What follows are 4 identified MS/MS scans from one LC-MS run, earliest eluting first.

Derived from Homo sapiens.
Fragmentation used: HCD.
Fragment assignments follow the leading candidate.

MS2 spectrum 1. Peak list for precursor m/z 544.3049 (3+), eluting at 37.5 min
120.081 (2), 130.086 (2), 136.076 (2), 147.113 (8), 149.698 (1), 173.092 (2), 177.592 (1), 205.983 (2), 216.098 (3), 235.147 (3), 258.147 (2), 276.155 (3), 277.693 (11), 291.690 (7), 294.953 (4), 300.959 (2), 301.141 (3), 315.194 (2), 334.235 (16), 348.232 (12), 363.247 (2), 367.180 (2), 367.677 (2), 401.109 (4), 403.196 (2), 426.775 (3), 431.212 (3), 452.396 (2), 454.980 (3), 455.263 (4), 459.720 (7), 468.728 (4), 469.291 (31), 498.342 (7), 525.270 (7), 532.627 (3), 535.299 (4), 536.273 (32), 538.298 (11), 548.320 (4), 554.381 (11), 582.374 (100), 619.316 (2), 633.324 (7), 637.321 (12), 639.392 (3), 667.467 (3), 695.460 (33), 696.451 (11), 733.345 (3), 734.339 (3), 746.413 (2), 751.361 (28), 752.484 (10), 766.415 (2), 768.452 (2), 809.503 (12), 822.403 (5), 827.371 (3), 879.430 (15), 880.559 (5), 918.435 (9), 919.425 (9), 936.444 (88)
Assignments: [(147.113, "y(1) +K"), (276.155, "y(2) +E"), (536.273, "y(4) +PY"), (637.321, "y(5) +T"), (751.361, "y(6) +N"), (822.403, "y(7) +A"), (879.430, "y(8) +G"), (936.444, "y(9) +G"), (468.728, "y(9) 2+"), (525.270, "y(10) 2+ +L"), (469.291, "b(4)"), (235.147, "b(4) 2+"), (582.374, "b(5) +I"), (291.690, "b(5) 2+"), (695.460, "b(6) +L"), (348.232, "b(6) 2+"), (752.484, "b(7) +G"), (809.503, "b(8) +G"), (548.320, "b(11) 2+ +ANT"), (130.086, "y(1)-NH3"), (258.147, "y(2)-H2O"), (619.316, "y(5)-H2O"), (733.345, "y(6)-H2O"), (734.339, "y(6)-NH3"), (367.180, "y(6)-H2O 2+"), (367.677, "y(6)-NH3 2+"), (403.196, "y(7)-NH3 2+"), (431.212, "y(8)-H2O 2+"), (918.435, "y(9)-H2O"), (919.425, "y(9)-NH3"), (459.720, "y(9)-H2O 2+"), (554.381, "a(5)"), (667.467, "a(6)"), (538.298, "precursor-H2O 3+"), (216.098, "internal NT"), (136.076, "imm(Y)")]
Call: LRAQILGGANTPYEK (very high)
Calculated mass: 1629.8839 Da
Intensity explained: 81%
Measured neutral mass: 1629.893 Da

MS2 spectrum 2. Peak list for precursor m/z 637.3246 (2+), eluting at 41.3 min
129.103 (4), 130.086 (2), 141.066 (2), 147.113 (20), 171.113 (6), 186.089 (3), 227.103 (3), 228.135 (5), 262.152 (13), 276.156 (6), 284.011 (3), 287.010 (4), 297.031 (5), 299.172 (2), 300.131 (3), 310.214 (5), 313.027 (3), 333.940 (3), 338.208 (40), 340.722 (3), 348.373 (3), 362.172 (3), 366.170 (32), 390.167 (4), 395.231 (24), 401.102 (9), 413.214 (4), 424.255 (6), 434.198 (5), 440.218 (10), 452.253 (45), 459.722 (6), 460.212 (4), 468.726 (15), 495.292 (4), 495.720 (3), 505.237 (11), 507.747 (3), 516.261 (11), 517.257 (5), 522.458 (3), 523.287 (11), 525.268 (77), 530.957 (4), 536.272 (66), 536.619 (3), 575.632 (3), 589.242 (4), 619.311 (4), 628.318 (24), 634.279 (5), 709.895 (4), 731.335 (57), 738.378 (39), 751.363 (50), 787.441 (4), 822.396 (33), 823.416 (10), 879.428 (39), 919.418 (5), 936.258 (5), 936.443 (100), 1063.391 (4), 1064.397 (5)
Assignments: [(147.113, "y(1) +K"), (276.156, "y(2) +E"), (536.272, "y(4) +PY"), (751.363, "y(6) +NT"), (822.396, "y(7) +A"), (879.428, "y(8) +G"), (440.218, "y(8) 2+"), (936.443, "y(9) +G"), (468.726, "y(9) 2+"), (525.268, "y(10) 2+ +L"), (338.208, "b(3) +[Gln->pyro-Glu]-QIL"), (395.231, "b(4) +G"), (452.253, "b(5) +G"), (523.287, "b(6) +A"), (738.378, "b(8) +NT"), (129.103, "y(1)-H2O"), (130.086, "y(1)-NH3"), (919.418, "y(9)-NH3"), (459.722, "y(9)-H2O 2+"), (460.212, "y(9)-NH3 2+"), (516.261, "y(10)-H2O 2+"), (310.214, "a(3)"), (424.255, "a(5)"), (495.292, "a(6)"), (628.318, "precursor-H2O 2+"), (171.113, "internal LG"), (186.089, "internal AN"), (228.135, "internal LGG"), (299.172, "internal LGGA"), (300.131, "internal GGAN"), (362.172, "internal TPY"), (390.167, "internal PYE")]
Call: [Gln->pyro-Glu]-QILGGANTPYEK (very high)
Calculated mass: 1272.6350 Da
Intensity explained: 74%
Measured neutral mass: 1272.635 Da

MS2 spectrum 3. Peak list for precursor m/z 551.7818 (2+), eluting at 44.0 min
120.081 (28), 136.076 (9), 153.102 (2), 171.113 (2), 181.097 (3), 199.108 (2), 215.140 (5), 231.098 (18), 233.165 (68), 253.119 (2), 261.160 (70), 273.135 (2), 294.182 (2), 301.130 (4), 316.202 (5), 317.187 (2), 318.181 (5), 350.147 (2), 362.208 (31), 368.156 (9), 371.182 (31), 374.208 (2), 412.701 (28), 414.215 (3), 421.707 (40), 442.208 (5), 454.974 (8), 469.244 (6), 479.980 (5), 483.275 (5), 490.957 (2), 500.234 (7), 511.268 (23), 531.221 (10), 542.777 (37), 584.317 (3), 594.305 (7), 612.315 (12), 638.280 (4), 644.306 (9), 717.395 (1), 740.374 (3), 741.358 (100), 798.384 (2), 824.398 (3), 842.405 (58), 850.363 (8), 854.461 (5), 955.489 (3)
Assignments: [(231.098, "y(2) +PN[Deamidated]"), (368.156, "y(3) +H"), (531.221, "y(4) +Y"), (644.306, "y(5) +I"), (741.358, "y(6) +P"), (371.182, "y(6) 2+"), (842.405, "y(7) +T"), (421.707, "y(7) 2+"), (955.489, "y(8) +L"), (261.160, "b(2) +FL"), (362.208, "b(3) +T"), (350.147, "y(3)-H2O"), (824.398, "y(7)-H2O"), (412.701, "y(7)-H2O 2+"), (469.244, "y(8)-H2O 2+"), (717.395, "b(6)-H2O"), (854.461, "b(7)-H2O"), (233.165, "a(2)"), (542.777, "precursor-H2O 2+"), (171.113, "internal TP-CO"), (181.097, "internal TP-H2O"), (199.108, "internal TP"), (215.140, "internal LT"), (273.135, "internal YH-CO"), (301.130, "internal YH"), (374.208, "internal PIY"), (414.215, "internal IYH"), (511.268, "internal PIYH"), (120.081, "imm(F)"), (136.076, "imm(Y)")]
Call: FLTPIYHPN[Deamidated] (very high)
Calculated mass: 1101.5495 Da
Intensity explained: 87%
Measured neutral mass: 1101.549 Da

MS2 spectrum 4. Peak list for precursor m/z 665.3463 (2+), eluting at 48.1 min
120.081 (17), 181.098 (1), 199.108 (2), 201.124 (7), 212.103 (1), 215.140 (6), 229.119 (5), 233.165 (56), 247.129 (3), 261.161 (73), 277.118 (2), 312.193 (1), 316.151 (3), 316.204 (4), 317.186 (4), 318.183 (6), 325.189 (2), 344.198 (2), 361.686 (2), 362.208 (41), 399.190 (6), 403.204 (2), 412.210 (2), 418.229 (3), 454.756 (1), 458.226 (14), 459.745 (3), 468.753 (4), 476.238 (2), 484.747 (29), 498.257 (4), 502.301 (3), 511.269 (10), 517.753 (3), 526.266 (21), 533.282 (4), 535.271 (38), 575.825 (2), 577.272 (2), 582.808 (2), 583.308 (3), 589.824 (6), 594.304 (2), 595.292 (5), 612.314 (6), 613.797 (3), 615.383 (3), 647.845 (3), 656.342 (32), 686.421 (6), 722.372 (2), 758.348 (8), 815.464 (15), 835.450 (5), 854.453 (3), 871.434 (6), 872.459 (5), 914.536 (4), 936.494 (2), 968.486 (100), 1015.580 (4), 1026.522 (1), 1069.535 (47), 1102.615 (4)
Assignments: [(247.129, "y(2) +ID"), (458.226, "y(4) +PN"), (758.348, "y(6) +YH"), (871.434, "y(7) +I"), (968.486, "y(8) +P"), (484.747, "y(8) 2+"), (1069.535, "y(9) +T"), (535.271, "y(9) 2+"), (261.161, "b(2) +FL"), (362.208, "b(3) +T"), (229.119, "y(2)-H2O"), (577.272, "y(5)-H2O"), (476.238, "y(8)-NH3 2+"), (526.266, "y(9)-H2O 2+"), (582.808, "y(10)-H2O 2+"), (344.198, "b(3)-H2O"), (854.453, "b(7)-H2O"), (533.282, "b(9)-H2O 2+"), (589.824, "b(10)-H2O 2+"), (233.165, "a(2)"), (656.342, "precursor-H2O 2+"), (181.098, "internal TP-H2O"), (199.108, "internal TP"), (212.103, "internal PN"), (215.140, "internal LT"), (312.193, "internal LTP"), (325.189, "internal PNI"), (511.269, "internal PIYH"), (120.081, "imm(F)"), (583.308, "y(10)-H2O 2+ isotope")]
Call: FLTPIYHPNID (very high)
Calculated mass: 1328.6765 Da
Intensity explained: 81%
Measured neutral mass: 1328.678 Da